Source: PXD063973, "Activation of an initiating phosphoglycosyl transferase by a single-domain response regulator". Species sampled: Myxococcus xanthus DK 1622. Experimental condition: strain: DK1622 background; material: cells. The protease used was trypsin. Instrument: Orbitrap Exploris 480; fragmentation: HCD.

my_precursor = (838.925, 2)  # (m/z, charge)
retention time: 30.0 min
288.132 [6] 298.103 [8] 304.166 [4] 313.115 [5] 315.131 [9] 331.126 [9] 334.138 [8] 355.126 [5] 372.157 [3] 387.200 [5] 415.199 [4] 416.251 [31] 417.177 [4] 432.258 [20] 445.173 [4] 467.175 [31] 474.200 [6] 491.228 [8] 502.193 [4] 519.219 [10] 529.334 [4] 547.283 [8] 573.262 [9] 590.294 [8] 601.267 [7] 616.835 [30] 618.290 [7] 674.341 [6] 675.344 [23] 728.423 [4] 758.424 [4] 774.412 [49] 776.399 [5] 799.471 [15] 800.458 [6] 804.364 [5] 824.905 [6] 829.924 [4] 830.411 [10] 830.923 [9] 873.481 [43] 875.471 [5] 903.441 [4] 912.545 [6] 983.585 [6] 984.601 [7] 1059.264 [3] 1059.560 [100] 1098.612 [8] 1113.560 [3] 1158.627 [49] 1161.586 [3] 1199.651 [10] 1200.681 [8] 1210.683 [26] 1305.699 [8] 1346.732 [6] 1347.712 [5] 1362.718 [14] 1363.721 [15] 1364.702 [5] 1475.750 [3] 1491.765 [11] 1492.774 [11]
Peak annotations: 298.10 [b3-NH3], 304.17 [internal-GFV], 315.13 [b3], 334.14 [internal-EGF], 355.13 [b4-NH3], 432.26 [y4], 491.23 [a5], 502.19 [b5-NH3], 519.22 [b5], 547.28 [y5], 590.29 [a6], 601.27 [b6-NH3], 618.29 [b6], 675.34 [y6], 774.41 [y7], 804.36 [b7], 829.92 [precursor-H2O^2+], 830.41 [precursor-NH3^2+], 873.48 [y8], 903.44 [b8], 1059.56 [y9], 1158.63 [y10], 1305.70 [y11], 1362.72 [y12], 1363.72 [y12 M+1], 1491.77 [y13], 1492.77 [y13 M+1]
Matches:
1. GQEGFVWVVQDGTVR | 99%
Formula: C75H113N21O23
Matched intensity: 59%
Cleavages seen: 10 of 14
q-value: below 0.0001
Protein match: Efflux transporter, RND family, MFP subunit (MXAN_2968, Q1D846)
Protein positions: 315-329
Organism: Myxococcus xanthus
Observed mass: 1675.835 Da
Stretches of unproven order: G1-Q2, G12-R15